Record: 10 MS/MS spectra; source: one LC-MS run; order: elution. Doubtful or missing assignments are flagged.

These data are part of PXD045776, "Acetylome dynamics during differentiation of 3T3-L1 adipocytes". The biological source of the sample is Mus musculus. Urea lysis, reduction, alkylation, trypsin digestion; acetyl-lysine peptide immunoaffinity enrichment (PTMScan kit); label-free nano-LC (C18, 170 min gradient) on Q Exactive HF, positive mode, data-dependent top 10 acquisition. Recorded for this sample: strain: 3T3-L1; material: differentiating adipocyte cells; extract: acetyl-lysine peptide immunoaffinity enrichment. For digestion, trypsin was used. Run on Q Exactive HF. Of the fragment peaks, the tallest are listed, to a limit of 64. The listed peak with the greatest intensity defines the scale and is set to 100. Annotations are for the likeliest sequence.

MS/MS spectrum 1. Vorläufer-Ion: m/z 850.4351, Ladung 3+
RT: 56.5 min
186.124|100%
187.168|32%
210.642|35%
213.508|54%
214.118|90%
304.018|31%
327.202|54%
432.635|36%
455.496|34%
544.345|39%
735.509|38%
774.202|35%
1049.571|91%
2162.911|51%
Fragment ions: y9 (1049.571); b2 (214.118); b3 (327.202); a2 (186.124)
Top hit: NVIIWGNHSSTQYPDVNHAK[Acetyl]VK
Reliability: 55%
Competing matches: NVIIWGNHSSTQYPDVNHAKVK[Acetyl] - 5%; anything else - 40%

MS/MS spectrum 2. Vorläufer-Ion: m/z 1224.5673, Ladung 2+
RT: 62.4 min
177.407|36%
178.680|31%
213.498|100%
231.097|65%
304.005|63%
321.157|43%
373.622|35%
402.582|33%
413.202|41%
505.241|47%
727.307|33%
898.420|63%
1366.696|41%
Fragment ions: y4 (505.241); y7 (898.420); y12 (1366.696); b2 (231.097); b4-H2O (413.202)
Top hit: TETVC[Carbamidomethyl]TFQDGALVQHQQWDGK
Reliability: 60%
Competing matches: anything else - 40%

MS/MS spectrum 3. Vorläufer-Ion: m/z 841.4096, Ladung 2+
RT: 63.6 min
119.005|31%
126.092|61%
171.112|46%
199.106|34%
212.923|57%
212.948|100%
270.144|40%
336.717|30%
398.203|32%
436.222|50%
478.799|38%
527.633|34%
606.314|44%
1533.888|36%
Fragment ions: y4 (436.222); b2 (199.106); b3 (270.144); b4 (398.203); a2 (171.112); immonium K(ac)-NH3 (126.092)
Top hit: TPAQYDASELK[Acetyl]ASMK
Reliability: 90%

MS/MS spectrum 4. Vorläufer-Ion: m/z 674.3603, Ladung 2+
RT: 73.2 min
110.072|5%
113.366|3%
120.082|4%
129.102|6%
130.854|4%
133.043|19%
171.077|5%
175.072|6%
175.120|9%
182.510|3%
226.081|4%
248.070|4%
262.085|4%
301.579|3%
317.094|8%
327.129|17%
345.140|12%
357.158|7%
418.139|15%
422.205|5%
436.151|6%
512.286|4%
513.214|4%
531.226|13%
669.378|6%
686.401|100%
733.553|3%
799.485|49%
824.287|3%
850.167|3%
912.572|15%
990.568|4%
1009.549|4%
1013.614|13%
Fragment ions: y1 (175.120); y5 (686.401); y6 (799.485); y7 (912.572); y8 (1013.614); b2 (175.072); b4 (436.151); y5-NH3 (669.378); b3-H2O (317.094); b4-H2O (418.139); b5-H2O (531.226); int SC[Carbamidomethyl] (248.070); int C[Carbamidomethyl]T (262.085); immonium C(cam) (133.043)
Top hit: SSC[Carbamidomethyl]TIIPLMK[Acetyl]R
Reliability: 99%

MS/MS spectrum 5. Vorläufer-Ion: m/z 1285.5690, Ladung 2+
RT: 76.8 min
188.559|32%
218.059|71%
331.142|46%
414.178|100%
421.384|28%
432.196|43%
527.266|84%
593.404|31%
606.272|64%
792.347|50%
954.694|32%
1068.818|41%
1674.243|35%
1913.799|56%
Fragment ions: y5 (606.272); y6 (792.347); b2 (218.059); b3 (331.142); b4 (432.196); b4-H2O (414.178); b5-H2O (527.266)
Top hit: GC[Carbamidomethyl]ITIIGGGDTATC[Carbamidomethyl]C[Carbamidomethyl]AK[Acetyl]WNTEDK
Reliability: 60%
Competing matches: anything else - 40%

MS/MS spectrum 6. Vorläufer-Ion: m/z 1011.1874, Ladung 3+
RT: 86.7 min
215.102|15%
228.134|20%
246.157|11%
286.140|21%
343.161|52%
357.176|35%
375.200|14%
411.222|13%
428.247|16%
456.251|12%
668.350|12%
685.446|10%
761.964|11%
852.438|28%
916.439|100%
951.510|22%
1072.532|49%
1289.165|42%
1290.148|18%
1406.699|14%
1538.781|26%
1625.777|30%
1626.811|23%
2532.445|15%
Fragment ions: y2 (246.157); y3 (375.200); y8 (916.439); y10 (1072.532); y16 (1538.781); b3 (228.134); b4 (343.161); b5 (456.251); int VD (215.102); int AVD (286.140)
Top hit: GAVDIPAAASFK[Acetyl]HVSPAGAAVGVPLSEDEAR
Reliability: 90%

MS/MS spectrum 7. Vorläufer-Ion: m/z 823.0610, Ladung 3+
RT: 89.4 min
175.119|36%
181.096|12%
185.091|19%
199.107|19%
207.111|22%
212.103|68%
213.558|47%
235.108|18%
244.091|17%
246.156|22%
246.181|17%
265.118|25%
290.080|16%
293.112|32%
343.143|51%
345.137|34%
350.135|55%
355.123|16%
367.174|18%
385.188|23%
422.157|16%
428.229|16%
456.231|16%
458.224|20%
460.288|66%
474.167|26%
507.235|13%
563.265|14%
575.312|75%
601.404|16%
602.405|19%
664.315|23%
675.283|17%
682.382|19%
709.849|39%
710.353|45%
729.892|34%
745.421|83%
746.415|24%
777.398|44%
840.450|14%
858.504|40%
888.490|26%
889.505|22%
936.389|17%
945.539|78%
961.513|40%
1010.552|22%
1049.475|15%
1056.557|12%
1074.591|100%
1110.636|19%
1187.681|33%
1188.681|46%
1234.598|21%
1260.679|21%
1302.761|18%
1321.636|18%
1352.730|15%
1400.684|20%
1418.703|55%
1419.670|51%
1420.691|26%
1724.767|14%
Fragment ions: y1 (175.119); y2 (246.156); y4 (460.288); y5 (575.312); y6 (745.421); y7 (858.504); y8 (945.539); y9 (1074.591); y10 (1234.598); y11 (1321.636); y12 (1418.703); y12++ (709.849); b2 (235.108); b3 (350.135); b8 (936.389); b9 (1049.475); y9-H2O (1056.557); y12-H2O (1400.684); a2 (207.111); int PS (185.091); int DQ (244.091); int C[Carbamidomethyl]E (290.080); int PSC[Carbamidomethyl]E (474.167); y12++ 13C (710.353)
Top hit: YADLTEDQLPSC[Carbamidomethyl]ESLK[Acetyl]DTIAR
Reliability: 99%

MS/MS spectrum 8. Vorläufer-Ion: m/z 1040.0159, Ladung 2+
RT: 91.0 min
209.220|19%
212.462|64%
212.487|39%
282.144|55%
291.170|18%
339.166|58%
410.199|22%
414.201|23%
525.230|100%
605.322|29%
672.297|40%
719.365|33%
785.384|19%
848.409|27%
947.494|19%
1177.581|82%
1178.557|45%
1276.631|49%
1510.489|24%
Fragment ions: y3 (291.170); y7 (605.322); y8 (719.365); y9 (848.409); y10 (947.494); y12 (1177.581); y13 (1276.631); b2-H2O (282.144); b3-H2O (339.166); b4-H2O (410.199); b5-H2O (525.230); b6-H2O (672.297); b7-H2O (785.384); int K[Acetyl]GAD (414.201)
Top hit: EK[Acetyl]GADFLVTEVENGGSLGSK
Reliability: 90%

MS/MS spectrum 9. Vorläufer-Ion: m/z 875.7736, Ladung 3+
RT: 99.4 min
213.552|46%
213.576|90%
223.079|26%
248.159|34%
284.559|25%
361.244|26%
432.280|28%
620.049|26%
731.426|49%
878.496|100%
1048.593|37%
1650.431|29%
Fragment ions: y2 (248.159); y3 (361.244); y4 (432.280); y7 (731.426); y8 (878.496); y9 (1048.593)
Top hit: AGLEQGSDAGYLAESQK[Acetyl]FGELALTK
Reliability: 90%

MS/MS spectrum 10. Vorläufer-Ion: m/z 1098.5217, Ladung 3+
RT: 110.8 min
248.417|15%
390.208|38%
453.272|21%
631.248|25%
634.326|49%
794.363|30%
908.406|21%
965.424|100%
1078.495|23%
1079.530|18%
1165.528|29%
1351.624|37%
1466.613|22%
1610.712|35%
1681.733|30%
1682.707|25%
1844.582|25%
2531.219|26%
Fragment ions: y3 (390.208); y5 (634.326); y6 (794.363); y7 (908.406); y8 (965.424); y9 (1078.495); y10 (1165.528); y12 (1351.624); y13 (1466.613); y15 (1610.712); y16 (1681.733); b5 (631.248); int EPLI (453.272)
Top hit: EEDKEPLIELFVK[Acetyl]AGSDGESIGNC[Carbamidomethyl]PFSQR
Reliability: 80%
Competing matches: EEDK[Acetyl]EPLIELFVKAGSDGESIGNC[Carbamidomethyl]PFSQR - 10%